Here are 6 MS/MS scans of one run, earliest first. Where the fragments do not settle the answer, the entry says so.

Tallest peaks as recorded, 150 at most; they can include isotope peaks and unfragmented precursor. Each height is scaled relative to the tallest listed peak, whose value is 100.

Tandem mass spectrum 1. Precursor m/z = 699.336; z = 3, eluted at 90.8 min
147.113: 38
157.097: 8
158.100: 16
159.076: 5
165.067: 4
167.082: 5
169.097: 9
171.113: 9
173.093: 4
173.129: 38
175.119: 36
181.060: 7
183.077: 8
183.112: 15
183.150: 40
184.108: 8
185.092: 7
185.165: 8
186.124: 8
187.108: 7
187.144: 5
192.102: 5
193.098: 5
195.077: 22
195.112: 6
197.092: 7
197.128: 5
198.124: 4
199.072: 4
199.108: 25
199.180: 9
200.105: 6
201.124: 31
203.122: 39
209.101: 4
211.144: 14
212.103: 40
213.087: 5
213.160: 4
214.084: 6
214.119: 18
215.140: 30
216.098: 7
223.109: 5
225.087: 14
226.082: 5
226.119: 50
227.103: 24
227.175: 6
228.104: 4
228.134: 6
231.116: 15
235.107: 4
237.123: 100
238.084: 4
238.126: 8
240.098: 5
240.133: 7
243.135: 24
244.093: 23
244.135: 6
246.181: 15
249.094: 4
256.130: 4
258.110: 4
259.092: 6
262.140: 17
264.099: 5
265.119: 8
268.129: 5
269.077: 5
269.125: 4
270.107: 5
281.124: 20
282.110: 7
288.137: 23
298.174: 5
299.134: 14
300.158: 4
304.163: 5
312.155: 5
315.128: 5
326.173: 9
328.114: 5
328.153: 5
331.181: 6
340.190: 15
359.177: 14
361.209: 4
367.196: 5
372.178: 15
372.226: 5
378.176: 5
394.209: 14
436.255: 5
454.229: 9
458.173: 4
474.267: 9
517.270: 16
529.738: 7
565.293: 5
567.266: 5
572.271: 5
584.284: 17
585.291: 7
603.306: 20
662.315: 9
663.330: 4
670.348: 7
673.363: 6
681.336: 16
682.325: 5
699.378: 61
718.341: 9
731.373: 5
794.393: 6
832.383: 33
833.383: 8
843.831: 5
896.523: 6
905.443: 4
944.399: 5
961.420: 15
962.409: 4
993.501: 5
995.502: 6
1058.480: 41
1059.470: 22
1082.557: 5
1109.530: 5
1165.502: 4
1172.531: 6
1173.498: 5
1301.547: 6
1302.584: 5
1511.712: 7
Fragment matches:
  175.119 y1
  203.122 a2
  226.119 GAP internal
  228.134 VGA internal
  231.116 b2
  288.137 b3
  300.158 EGL internal
  304.163 y2
  331.181 a4
  340.190 PIE internal
  359.177 b4
  394.209 APQP internal
  436.255 PQPI internal
  454.229 PIEN internal
  474.267 y4
  529.738 y9++
  567.266 b6-NH3
  584.284 b6
  585.291 b6 M+1
  603.306 y5
  663.330 b7-H2O
  681.336 b7
  718.341 y6
  832.383 y7
  833.383 y7 M+1
  905.443 b9-H2O
  944.399 y8-NH3
  961.420 y8
  1058.480 y9
  1172.531 y10
  1301.547 y11
  1511.712 y13
Rank 1: MVGAPQPIENPENDEGLER isolated at M+1, probability 0.98
Elemental formula: C87H139N25O33S | Share of listed intensity explained: 29% | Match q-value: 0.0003

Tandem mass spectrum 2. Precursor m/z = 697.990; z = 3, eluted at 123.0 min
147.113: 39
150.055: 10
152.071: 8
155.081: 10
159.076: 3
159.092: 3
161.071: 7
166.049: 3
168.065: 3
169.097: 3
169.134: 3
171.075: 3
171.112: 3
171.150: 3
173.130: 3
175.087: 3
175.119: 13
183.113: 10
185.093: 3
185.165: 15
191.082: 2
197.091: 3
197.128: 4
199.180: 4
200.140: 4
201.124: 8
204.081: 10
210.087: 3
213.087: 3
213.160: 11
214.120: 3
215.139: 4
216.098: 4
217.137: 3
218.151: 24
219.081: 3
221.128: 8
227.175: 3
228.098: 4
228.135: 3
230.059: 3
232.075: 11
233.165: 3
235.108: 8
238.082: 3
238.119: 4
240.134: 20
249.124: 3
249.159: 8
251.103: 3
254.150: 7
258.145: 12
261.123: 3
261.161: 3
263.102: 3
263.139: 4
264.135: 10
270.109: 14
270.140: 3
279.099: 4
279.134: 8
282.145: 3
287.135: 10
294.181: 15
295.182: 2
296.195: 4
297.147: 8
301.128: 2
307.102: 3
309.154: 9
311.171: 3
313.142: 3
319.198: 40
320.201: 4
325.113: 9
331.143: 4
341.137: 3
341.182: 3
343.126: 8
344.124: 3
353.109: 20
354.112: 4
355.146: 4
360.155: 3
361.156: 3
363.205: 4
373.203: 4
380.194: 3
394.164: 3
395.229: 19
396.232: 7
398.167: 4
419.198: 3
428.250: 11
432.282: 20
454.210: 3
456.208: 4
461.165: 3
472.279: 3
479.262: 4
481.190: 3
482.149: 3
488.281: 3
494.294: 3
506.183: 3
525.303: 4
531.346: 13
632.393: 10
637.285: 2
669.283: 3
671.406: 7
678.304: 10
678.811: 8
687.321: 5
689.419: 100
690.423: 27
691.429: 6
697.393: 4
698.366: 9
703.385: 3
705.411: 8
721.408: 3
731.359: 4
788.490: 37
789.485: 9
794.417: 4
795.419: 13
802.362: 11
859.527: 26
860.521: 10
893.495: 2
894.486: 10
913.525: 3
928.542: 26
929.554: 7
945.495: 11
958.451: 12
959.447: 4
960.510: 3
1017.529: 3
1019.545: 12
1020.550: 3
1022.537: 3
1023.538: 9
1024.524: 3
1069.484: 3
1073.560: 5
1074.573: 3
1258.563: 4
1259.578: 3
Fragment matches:
  147.113 y1
  251.103 a2
  279.099 b2
  294.181 y2
  295.182 y2 M+1
  395.229 y3
  396.232 y3 M+1
  506.183 b5-H2O
  637.285 b6
  678.304 y12++
  678.811 y12++ M+1
  802.362 y6
  958.451 y8
  959.447 y8 M+1
  1069.484 y9-NH3
  1258.563 y11
Rank 1: YN[Deamidated]GSTIVPGDQGVDYETFK isolated at M+1, probability 0.50

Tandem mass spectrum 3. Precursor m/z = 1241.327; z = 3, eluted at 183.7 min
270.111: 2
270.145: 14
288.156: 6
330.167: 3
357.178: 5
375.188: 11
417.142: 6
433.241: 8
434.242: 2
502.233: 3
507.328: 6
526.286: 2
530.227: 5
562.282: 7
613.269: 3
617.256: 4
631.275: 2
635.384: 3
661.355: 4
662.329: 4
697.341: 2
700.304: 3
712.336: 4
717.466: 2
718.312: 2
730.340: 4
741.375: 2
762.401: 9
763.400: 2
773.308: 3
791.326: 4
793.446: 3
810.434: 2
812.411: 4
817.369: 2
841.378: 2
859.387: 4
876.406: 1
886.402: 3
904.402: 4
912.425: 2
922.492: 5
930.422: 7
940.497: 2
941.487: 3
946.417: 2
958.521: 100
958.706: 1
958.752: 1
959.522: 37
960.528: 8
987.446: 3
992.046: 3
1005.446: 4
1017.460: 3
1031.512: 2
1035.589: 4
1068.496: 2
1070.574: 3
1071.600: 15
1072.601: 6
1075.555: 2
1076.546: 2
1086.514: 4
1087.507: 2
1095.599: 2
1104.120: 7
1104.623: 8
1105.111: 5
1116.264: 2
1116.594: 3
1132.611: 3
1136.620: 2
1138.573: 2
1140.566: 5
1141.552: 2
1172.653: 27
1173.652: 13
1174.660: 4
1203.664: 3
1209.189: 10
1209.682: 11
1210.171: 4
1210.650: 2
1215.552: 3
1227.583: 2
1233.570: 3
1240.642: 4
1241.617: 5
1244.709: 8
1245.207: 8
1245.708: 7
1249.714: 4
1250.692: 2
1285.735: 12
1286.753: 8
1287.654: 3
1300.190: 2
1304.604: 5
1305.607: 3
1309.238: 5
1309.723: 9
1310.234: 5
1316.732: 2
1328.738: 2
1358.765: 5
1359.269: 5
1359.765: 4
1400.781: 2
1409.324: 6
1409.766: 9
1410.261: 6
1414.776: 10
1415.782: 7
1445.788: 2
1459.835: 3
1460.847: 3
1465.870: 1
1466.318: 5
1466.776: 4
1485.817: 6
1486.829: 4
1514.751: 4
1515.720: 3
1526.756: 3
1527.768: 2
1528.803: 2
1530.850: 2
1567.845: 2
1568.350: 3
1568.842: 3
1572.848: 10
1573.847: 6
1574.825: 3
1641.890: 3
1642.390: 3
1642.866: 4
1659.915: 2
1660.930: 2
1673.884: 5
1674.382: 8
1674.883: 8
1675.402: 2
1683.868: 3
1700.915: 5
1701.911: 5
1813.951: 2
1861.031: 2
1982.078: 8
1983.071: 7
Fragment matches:
  270.111 PDG internal
  270.145 b3-H2O
  288.156 b3
  330.167 TVE internal
  357.178 b4-H2O
  375.188 b4
  417.142 PDGM[Oxidation] internal
  433.241 y4
  434.242 y4 M+1
  507.328 PKPAI internal
  526.286 PVTVE internal
  530.227 PDGM[Oxidation]L internal
  562.282 y5
  631.275 PDGM[Oxidation]LT internal
  635.384 PKPAIQ internal
  661.355 y6
  762.401 y7
  763.400 y7 M+1
  773.308 b8-H2O
  791.326 b8
  886.402 b9-H2O
  904.402 b9
  941.487 y9-NH3
  958.521 y9
  959.522 y9 M+1
  960.528 y9 M+2
  987.446 b10-H2O
  1005.446 b10
  1071.600 y10
  1072.601 y10 M+1
  1086.514 b11-H2O
  1095.599 y21-NH3++
  1104.120 y21++
  1104.623 y21++ M+1
  1172.653 y11
  1173.652 y11 M+1
  1174.660 y11 M+2
  1209.189 y23++
  1209.682 y23++ M+1
  1215.552 b12-H2O
  1233.570 b12
  1244.709 y24++
  1245.207 y24++ M+1
  1245.708 y24++ M+2
  1285.735 y12
  1304.604 b13
  1305.607 b13 M+1
  1309.238 y25++
  1358.765 y26++
  1359.269 y26++ M+1
  1359.765 y26++ M+2
  1400.781 y27-NH3++
  1414.776 y13
  1415.782 y13 M+1
  1485.817 y14
  1486.829 y14 M+1
  1514.751 b15
  1530.850 y29-NH3++
  1567.845 y30++
  1568.350 y30++ M+1
  1568.842 y30++ M+2
  1572.848 y15
  1573.847 y15 M+1
  1641.890 y32-CH4SO++
  1642.390 y32-CH4SO++ M+1
  1673.884 y32++
  1674.382 y32++ M+1
  1674.883 y32++ M+2
  1683.868 y16-NH3
  1700.915 y16
  1701.911 y16 M+1
  1982.078 y19
  1983.071 y19 M+1
Rank 1: SSLSPDGM[Oxidation]LTVEAPLPKPAIQSAEITIPVTVESQAK isolated at M+1, probability 0.98
Elemental formula: C163H274N40O56S | Share of listed intensity explained: 70% | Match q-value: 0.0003 | Protein's organism: Taeniopygia guttata

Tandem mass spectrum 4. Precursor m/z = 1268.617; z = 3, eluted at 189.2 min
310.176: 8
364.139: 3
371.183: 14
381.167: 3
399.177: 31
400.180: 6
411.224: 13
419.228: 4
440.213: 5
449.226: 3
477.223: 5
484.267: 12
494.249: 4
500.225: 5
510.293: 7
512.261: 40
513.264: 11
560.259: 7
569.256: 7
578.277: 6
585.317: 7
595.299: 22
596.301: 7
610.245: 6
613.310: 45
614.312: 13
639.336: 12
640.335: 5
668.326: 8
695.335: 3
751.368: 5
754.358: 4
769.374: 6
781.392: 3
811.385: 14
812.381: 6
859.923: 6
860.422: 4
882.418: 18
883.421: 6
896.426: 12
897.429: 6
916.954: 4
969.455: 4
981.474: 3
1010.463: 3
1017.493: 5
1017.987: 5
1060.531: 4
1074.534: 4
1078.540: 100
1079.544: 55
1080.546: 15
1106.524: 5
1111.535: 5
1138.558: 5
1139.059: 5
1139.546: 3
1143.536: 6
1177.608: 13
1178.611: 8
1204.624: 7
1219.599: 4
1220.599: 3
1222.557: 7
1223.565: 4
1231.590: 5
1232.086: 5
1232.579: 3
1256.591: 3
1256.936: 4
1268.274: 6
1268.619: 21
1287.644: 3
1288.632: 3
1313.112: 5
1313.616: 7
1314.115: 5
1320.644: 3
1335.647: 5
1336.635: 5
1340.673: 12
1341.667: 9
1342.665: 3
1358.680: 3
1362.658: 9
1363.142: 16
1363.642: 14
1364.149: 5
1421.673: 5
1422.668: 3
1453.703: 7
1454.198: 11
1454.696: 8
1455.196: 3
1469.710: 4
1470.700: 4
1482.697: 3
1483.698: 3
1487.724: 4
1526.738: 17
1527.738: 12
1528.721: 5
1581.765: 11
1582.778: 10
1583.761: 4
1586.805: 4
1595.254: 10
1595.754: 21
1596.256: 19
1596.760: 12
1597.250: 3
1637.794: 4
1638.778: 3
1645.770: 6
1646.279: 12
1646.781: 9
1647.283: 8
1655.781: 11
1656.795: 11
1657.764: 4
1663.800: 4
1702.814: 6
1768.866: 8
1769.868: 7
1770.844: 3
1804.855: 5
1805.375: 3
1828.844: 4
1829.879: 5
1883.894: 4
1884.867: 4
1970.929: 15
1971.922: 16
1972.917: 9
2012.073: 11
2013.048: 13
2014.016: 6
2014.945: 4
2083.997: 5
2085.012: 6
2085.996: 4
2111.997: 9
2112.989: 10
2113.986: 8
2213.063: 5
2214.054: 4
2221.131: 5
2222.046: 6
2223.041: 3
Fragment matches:
  310.176 y2
  371.183 a4
  381.167 b4-H2O
  399.177 b4
  400.180 b4 M+1
  411.224 y3
  419.228 GFIT internal
  440.213 PVAGD internal
  477.223 b10++
  484.267 a5
  494.249 b5-H2O
  510.293 y4
  512.261 b5
  513.264 b5 M+1
  569.256 PVAGDE internal
  585.317 a6
  595.299 b6-H2O
  596.301 b6-H2O M+1
  613.310 b6
  614.312 b6 M+1
  639.336 y5
  640.335 y5 M+1
  668.326 b14++
  754.358 y6
  781.392 b8
  811.385 y7
  812.381 y7 M+1
  859.923 b17++
  860.422 b17++ M+1
  882.418 y8
  883.421 y8 M+1
  896.426 b9
  897.429 b9 M+1
  981.474 y9
  1010.463 b11
  1017.493 b20++
  1017.987 b20++ M+1
  1060.531 y10-H2O
  1078.540 y10
  1079.544 y10 M+1
  1080.546 y10 M+2
  1138.558 b22++
  1139.059 b22++ M+1
  1177.608 y11
  1178.611 y11 M+1
  1222.557 b13
  1223.565 b13 M+1
  1231.590 b24++
  1232.086 b24++ M+1
  1232.579 b24++ M+2
  1313.112 b25++
  1313.616 b25++ M+1
  1314.115 b25++ M+2
  1335.647 b14
  1340.673 y12
  1341.667 y12 M+1
  1342.665 y12 M+2
  1362.658 b26++
  1453.703 y27++
  1454.198 y27++ M+1
  1454.696 y27++ M+2
  1455.196 y27++ M+3
  1469.710 y13
  1470.700 y13 M+1
  1482.697 b15
  1483.698 b15 M+1
  1526.738 y14
  1527.738 y14 M+1
  1581.765 b16
  1582.778 b16 M+1
  1595.254 y30++
  1595.754 y30++ M+1
  1596.256 y30++ M+2
  1596.760 y30++ M+3
  1637.794 y15-H2O
  1645.770 y31++
  1646.279 y31++ M+1
  1646.781 y31++ M+2
  1647.283 y31++ M+3
  1655.781 y15
  1656.795 y15 M+1
  1768.866 y16
  1769.868 y16 M+1
  1883.894 y17
  1970.929 y18
  1971.922 y18 M+1
  1972.917 y18 M+2
  2083.997 y19
  2085.012 y19 M+1
Rank 1: GHGFITPADGGPDIFVHISDIEGEYVPVAGDEVTYK isolated at M+2, probability 0.99
Elemental formula: C173H253N41O56 | Share of listed intensity explained: 74% | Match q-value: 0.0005 | Protein's organism: Taeniopygia guttata

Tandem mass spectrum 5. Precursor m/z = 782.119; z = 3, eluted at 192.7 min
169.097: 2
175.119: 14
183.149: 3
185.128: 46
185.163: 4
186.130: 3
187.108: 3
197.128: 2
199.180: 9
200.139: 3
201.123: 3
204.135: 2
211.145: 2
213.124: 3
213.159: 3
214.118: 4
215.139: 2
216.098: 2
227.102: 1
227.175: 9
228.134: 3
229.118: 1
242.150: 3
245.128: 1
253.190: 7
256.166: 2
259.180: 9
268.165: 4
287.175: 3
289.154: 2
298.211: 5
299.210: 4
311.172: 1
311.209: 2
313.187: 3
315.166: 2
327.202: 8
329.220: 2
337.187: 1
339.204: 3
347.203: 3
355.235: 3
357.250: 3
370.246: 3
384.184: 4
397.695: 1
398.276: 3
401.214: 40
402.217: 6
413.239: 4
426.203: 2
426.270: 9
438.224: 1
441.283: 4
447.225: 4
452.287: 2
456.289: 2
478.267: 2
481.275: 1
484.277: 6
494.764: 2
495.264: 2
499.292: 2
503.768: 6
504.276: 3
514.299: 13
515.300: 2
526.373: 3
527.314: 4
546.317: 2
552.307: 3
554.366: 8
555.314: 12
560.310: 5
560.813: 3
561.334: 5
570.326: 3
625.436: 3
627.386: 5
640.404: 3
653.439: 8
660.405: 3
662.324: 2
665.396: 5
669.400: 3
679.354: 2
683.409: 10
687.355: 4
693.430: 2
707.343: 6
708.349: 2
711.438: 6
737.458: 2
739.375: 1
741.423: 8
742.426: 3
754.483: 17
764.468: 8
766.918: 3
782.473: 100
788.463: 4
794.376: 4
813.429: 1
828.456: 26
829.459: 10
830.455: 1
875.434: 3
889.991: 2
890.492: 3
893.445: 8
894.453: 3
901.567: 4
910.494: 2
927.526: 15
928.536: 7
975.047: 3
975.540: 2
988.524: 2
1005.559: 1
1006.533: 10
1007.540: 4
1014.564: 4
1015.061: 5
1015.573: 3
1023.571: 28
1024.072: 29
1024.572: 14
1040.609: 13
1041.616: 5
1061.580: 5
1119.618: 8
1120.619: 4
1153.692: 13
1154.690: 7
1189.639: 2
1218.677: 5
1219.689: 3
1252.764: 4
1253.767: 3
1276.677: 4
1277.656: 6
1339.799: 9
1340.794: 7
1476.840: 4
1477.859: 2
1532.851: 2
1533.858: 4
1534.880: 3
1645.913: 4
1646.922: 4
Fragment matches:
  169.097 SV-H2O internal
  175.119 y1
  183.149 IP-CO internal
  185.128 b2
  185.163 VL-CO internal
  186.130 b2 M+1
  187.108 SV internal
  199.180 LL-CO internal
  200.139 NL-CO internal
  201.123 LS internal
  211.145 IP internal
  213.159 VL internal
  216.098 GTG internal
  227.102 PE internal
  227.175 LL internal
  228.134 NL internal
  268.165 IPG internal
  298.211 b3
  315.166 SNL internal
  339.204 AIPG internal
  384.184 y3-NH3
  401.214 y3
  402.217 y3 M+1
  452.287 b5
  514.299 y4
  515.300 y4 M+1
  627.386 y5
  741.423 y6
  742.426 y6 M+1
  828.456 y7
  829.459 y7 M+1
  830.455 y7 M+2
  889.991 y17++
  890.492 y17++ M+1
  910.494 y8-NH3
  927.526 y8
  928.536 y8 M+1
  975.047 y19++
  975.540 y19++ M+1
  1014.564 y20-H2O++
  1015.061 y20-H2O++ M+1
  1023.571 y20++
  1024.072 y20++ M+1
  1024.572 y20++ M+2
  1040.609 y9
  1041.616 y9 M+1
  1153.692 y10
  1154.690 y10 M+1
  1252.764 y11
  1253.767 y11 M+1
  1339.799 y12
  1340.794 y12 M+1
  1476.840 y13
  1533.858 y14
Rank 1: IAIPGLSGTGHSVLLVSNLIPER isolated at M+1, probability 0.99
Elemental formula: C105H179N29O31 | Share of listed intensity explained: 48% | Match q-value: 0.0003 | Protein's organism: Taeniopygia guttata

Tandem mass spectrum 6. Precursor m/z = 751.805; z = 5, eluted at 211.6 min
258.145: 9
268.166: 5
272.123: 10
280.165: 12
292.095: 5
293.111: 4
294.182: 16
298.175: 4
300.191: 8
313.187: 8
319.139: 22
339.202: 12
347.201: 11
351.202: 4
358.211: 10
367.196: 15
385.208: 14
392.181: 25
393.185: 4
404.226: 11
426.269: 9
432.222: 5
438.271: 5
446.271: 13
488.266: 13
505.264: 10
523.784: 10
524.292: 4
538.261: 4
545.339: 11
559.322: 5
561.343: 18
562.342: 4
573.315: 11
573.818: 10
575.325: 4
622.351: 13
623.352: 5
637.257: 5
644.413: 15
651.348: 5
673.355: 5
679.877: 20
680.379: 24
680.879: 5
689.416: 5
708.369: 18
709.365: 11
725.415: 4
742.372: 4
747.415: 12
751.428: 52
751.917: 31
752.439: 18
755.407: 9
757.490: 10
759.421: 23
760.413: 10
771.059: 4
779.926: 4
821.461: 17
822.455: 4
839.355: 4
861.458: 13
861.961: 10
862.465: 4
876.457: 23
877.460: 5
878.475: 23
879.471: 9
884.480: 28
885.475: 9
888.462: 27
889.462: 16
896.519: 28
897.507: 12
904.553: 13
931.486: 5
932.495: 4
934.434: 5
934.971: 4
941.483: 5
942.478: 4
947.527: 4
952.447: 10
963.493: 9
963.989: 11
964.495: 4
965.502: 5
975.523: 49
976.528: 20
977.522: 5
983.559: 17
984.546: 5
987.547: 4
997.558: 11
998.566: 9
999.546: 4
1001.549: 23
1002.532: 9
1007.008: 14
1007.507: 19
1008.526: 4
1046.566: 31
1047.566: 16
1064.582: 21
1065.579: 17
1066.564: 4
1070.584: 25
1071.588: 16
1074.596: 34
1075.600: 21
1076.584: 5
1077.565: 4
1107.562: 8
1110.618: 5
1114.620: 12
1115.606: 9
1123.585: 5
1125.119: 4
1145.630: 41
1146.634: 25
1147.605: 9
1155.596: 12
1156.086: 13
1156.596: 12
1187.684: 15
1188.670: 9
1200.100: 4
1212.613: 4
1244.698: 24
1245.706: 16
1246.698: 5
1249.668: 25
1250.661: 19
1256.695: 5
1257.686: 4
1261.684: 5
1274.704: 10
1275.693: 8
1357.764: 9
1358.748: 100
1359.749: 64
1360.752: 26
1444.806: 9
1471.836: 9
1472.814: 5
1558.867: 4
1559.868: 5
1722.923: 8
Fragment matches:
  258.145 b3
  268.166 y4++
  272.123 SPS internal
  280.165 ISP-H2O internal
  292.095 SGM[Oxidation] internal
  294.182 y2
  298.175 ISP internal
  300.191 VIS internal
  339.202 LGPA internal
  358.211 LPF internal
  385.208 ISPS internal
  488.266 b10++
  523.784 b11++
  573.315 b12++
  573.818 b12++ M+1
  622.351 y5
  623.352 y5 M+1
  679.877 y11++
  680.379 y11++ M+1
  680.879 y11++ M+2
  708.369 b7
  759.421 y6
  779.926 y13++
  821.461 b8
  861.458 y14++
  861.961 y14++ M+1
  862.465 y14++ M+2
  878.475 b9
  888.462 y7
  889.462 y7 M+1
  934.971 y15++
  947.527 a10
  963.493 y16++
  963.989 y16++ M+1
  964.495 y16++ M+2
  975.523 b10
  976.528 b10 M+1
  1001.549 y8
  1007.008 y17++
  1007.507 y17++ M+1
  1046.566 b11
  1047.566 b11 M+1
  1114.620 y9
  1145.630 b12
  1146.634 b12 M+1
  1155.596 y20++
  1244.698 b13
  1245.706 b13 M+1
  1261.684 y10
  1357.764 b14
  1358.748 y11
  1359.749 y11 M+1
  1360.752 y11 M+2
  1444.806 b15
  1471.836 y12
  1558.867 y13
  1559.868 y13 M+1
Rank 1: AVSEALHLGPAVVISPSLSGM[Oxidation]YSLPFLLEHSQLFK isolated at M+1, probability 0.99
Elemental formula: C174H273N41O49S | Share of listed intensity explained: 49% | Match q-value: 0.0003 | Protein's organism: Taeniopygia guttata

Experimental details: The sample was taken from Taeniopygia guttata. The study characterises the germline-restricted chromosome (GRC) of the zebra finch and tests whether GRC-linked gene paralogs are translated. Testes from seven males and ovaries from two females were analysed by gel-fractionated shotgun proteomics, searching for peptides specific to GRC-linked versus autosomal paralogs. Experimental condition: run type: fraction series; extract: RIPA buffer protein extract, SDS-PAGE in-gel tryptic digest. Protease: trypsin. Acquisition: HCD on Q Exactive.